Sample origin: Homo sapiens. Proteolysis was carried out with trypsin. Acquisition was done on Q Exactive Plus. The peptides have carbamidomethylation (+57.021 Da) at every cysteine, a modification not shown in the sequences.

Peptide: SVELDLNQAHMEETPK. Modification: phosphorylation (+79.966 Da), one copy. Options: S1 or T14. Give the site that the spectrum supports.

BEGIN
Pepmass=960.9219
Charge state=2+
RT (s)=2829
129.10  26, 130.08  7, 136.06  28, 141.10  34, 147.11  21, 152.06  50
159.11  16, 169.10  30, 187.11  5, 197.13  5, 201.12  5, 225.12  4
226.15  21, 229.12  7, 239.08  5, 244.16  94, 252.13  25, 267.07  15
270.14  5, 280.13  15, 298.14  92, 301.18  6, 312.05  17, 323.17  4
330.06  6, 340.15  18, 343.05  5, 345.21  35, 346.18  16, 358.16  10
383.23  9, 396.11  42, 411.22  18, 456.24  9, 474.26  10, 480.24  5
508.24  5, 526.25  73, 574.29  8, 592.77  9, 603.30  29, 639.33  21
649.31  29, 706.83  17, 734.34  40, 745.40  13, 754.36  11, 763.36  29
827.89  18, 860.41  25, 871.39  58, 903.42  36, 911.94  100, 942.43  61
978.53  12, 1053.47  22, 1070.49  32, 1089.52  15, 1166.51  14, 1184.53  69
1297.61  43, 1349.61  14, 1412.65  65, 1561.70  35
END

S1 carries the modification: S[+79.9663]VELDLNQAHMEETPK. Judged by y8 at 942.43, y10 at 1184.53 and y12 at 1412.65, the fit is to S1 and not to T14.

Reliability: 99%
Fragment matches: 147.11 is y1, 244.16 is y2, 345.21 is y3, 474.26 is y4, 603.30 is y5, 734.34 is y6, 871.39 is y7, 942.43 is y8, 1070.49 is y9, 1184.53 is y10, 592.77 is y10^2, 1297.61 is y11, 649.31 is y11^2, 1412.65 is y12, 706.83 is y12^2, 763.36 is y13^2, 827.89 is y14^2, 267.07 is b2, 396.11 is b3, 129.10 is y1-H2O, 130.08 is y1-NH3, 226.15 is y2-H2O, 456.24 is y4-H2O, 1053.47 is y9-NH3, 1166.51 is y10-H2O, 754.36 is y13-H2O^2, 169.10 is b2-H3PO4, 298.14 is b3-H3PO4, 411.22 is b4-H3PO4, 526.25 is b5-H3PO4, 639.33 is b6-H3PO4, 1089.52 is b10-H3PO4, 1349.61 is b12-H3PO4, 239.08 is a2, 911.94 is precursor-H3PO4^2, 201.12 is int. VE-CO, 229.12 is int. VE, 340.15 is int. ELD-H2O, 358.16 is int. ELD